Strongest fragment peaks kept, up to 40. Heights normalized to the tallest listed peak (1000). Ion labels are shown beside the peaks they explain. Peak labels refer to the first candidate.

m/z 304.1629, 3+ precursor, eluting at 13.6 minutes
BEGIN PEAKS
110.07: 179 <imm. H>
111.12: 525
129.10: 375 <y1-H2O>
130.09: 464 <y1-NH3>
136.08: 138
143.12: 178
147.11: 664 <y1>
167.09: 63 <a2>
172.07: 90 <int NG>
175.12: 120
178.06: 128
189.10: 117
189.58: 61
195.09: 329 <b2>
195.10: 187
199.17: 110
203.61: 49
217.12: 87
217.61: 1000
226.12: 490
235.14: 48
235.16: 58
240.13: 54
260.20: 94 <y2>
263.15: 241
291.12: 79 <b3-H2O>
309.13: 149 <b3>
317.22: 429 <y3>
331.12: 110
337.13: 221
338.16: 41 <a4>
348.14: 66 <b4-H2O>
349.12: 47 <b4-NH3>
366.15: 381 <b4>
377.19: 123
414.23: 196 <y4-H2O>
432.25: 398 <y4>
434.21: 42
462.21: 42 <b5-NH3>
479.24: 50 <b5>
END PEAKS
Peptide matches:
1. GHNGLDGLK - 99%
Formula: C38H63N13O13
Theoretical neutral mass: 909.4668 Da
Matched intensity: 50%
Cleavages seen: 7 of 8
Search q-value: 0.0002
Organism: Homo sapiens
Precursor neutral mass: 909.467 Da
Residues the ladder does not order: G1-H2

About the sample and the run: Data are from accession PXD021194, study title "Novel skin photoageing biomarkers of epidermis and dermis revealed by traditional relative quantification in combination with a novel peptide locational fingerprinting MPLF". Sample from Homo sapiens. The study asks how chronic sun exposure (photoageing) changes the proteome of human skin epidermis and dermis. Full-thickness biopsies from photoexposed forearm and photoprotected buttock of aged healthy volunteers were separated into epidermis and dermis. The samples were analysed by label-free proteomics using MS1 abundance and peptide location fingerprinting. enzyme=trypsin. The spectra were recorded on Q Exactive.